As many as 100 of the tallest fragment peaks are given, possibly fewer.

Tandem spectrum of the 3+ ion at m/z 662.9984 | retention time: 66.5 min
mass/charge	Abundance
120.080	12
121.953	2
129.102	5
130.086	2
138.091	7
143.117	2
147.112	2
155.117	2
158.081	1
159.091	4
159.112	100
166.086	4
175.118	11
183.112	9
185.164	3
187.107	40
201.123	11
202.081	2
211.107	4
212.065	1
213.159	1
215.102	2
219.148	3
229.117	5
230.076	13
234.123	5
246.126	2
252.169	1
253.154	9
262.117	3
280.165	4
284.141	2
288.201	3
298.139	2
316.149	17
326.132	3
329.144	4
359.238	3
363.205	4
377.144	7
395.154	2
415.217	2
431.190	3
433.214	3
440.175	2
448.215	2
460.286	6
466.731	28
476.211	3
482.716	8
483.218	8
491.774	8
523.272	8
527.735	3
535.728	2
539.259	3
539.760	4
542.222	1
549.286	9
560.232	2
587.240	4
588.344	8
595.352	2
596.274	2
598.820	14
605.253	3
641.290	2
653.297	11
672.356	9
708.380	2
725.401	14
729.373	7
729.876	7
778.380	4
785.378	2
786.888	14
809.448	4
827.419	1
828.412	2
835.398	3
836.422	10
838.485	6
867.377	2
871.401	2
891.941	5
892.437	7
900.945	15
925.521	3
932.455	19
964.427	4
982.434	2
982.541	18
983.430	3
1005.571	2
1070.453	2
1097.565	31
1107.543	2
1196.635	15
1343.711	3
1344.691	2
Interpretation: SVEVDNFVDGSLHQTAIR
Match confidence: confident, 99%
Not ruled out: none
Chemical formula: C85H135N25O30 | Mass error: -3.7 ppm | Explained intensity: 69% | Bonds covered: 16 of 17 | Neutral mass: 1985.973 Da | Termini: one end was not made by the enzyme | Stretches of unproven order: S1-V2
Peak labels:
159.112 → a2
187.107 → b2
1097.565 → y10
982.541 → y9
316.149 → b3
900.945 → y16²⁺
1196.635 → y11
725.401 → y6
786.888 → y14²⁺
598.820 → y11²⁺
230.076 → DN internal
120.080 → imm(F)
201.123 → SL internal
175.118 → y1
836.422 → y15²⁺
183.112 → SL-H2O internal
549.286 → y10²⁺
672.356 → y12²⁺
588.344 → y5
491.774 → y9²⁺
729.876 → y13²⁺ iso1
892.437 → y16-NH3²⁺
729.373 → y13²⁺
377.144 → DNF internal
460.286 → y4
838.485 → y7
234.123 → NF-CO internal
891.941 → y16-H2O²⁺
229.117 → VE internal
778.380 → y14-NH3²⁺
363.205 → y6²⁺
211.107 → VE-H2O internal
329.144 → VDN internal
925.521 → y8
476.211 → VDNF internal
359.238 → y3
262.117 → NF internal
1343.711 → y12
288.201 → y2
215.102 → VD internal
298.139 → b3-H2O
415.217 → b4
708.380 → y6-NH3
202.081 → DN-CO internal
827.419 → y15-H2O²⁺

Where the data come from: This sample is of Nitrososphaera viennensis EN76 origin. Sample conditions: strain: EN76; material: membrane protein complex (ammonia monooxygenase band); treatment: DSSO cross-linking; medium: freshwater medium with ammonium chloride and pyruvate, continuous culture; extract: DDM membrane extract, BN-PAGE band 7. Proteolysis was carried out with trypsin. Data were collected with HCD fragmentation on Q Exactive HF.